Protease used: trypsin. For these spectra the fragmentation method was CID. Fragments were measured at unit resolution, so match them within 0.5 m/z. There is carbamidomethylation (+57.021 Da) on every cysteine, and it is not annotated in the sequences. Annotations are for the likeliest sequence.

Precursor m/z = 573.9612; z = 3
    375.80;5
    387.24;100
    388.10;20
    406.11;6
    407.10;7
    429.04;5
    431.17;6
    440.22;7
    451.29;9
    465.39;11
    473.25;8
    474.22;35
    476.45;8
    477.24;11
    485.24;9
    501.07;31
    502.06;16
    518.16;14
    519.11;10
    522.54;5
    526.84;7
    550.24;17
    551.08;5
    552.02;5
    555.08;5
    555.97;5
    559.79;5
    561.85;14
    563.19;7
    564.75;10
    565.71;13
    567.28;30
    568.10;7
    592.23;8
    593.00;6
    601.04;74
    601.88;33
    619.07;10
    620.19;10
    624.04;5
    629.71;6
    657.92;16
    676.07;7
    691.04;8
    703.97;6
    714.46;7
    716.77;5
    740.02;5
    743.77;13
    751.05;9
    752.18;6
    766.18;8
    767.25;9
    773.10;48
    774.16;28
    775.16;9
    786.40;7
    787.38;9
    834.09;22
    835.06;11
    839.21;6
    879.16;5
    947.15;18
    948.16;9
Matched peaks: [(676.07, "y6"), (773.10, "y7 +P"), (387.24, "y7++"), (501.07, "y9++ +DL"), (565.71, "y10++ +E"), (601.04, "y11++ +A"), (657.92, "y12++ +I"), (406.11, "b3 +EYL"), (834.09, "b7"), (947.15, "b8 +L"), (474.22, "b8++"), (522.54, "b9++ +P"), (629.71, "b11++ +DV"), (743.77, "b13++ +DI"), (774.16, "y7 13C"), (835.06, "b7 13C"), (948.16, "b8 13C")]
Sequence: EYLIAEDLPDVDISK
Est. probability: 99%
PTMs: none | Formula: C77H122N16O28 | Explained intensity: 50% | Backbone bonds with an ion: 9 of 14 | Precursor neutral mass: 1718.862 Da